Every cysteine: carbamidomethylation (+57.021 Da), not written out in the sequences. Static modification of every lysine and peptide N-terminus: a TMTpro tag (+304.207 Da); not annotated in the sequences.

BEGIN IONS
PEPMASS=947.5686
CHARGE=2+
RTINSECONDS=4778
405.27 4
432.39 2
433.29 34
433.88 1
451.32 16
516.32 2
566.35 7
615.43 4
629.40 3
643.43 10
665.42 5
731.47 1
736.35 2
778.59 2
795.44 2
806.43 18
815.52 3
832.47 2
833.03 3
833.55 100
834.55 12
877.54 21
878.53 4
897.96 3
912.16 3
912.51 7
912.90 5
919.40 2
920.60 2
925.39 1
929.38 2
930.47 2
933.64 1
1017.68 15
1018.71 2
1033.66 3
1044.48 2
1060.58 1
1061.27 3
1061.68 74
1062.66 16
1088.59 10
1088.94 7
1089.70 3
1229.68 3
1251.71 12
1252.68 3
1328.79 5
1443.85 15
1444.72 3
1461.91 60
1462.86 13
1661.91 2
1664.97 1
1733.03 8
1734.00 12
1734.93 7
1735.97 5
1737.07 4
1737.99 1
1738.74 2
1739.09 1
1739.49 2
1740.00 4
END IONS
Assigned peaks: y1 +K = 451.32 | y2 +D = 566.35 | y3 +V = 665.42 | y5 +PA = 833.55 | y7 +AI = 1017.68 | y8 +A = 1088.59 | y9 +Y = 1251.71 | y11 +PL = 1461.91 | b1 +Q = 433.29 | b3 +PL = 643.43 | b4 +Y = 806.43 | b5 +A = 877.54 | b7 +AI = 1061.68 | b9 +PA = 1229.68 | b10 +V = 1328.79 | b11 +D = 1443.85 | y5-H2O = 815.52 | b7-NH3 = 1044.48 | a1 = 405.27 | a3 = 615.43 | a4 = 778.59 | a7 = 1033.66 | y5 iso1 = 834.55 | b5 iso1 = 878.53 | y7 iso1 = 1018.71 | b7 iso1 = 1062.66 | y9 iso1 = 1252.68 | b11 iso1 = 1444.72 | y11 iso1 = 1462.86
Interpretation: QPLYAAIPAVDK
Estimated probability: 99%
Molecular formula: C76[13C]14H146N16[15N]4O23 | Calculated monoisotopic mass: 1893.1221 Da | Error: +0.3 ppm | Cleavages seen: 8 of 11 | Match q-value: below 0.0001 | Organism: Streptomyces formicae | Measured neutral mass: 1893.123 Da | Residues whose order the peaks leave open: P2-L3, A6-I7, P8-A9

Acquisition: Source organism: Streptomyces formicae. Conditions of this sample: material: whole-cell biomass; medium: SFM agar; time: 5 days growth. Peptides were produced with trypsin as the protease. Data were collected with CID fragmentation on Orbitrap Eclipse. Low-resolution MS/MS; allow 0.5 m/z on fragment masses.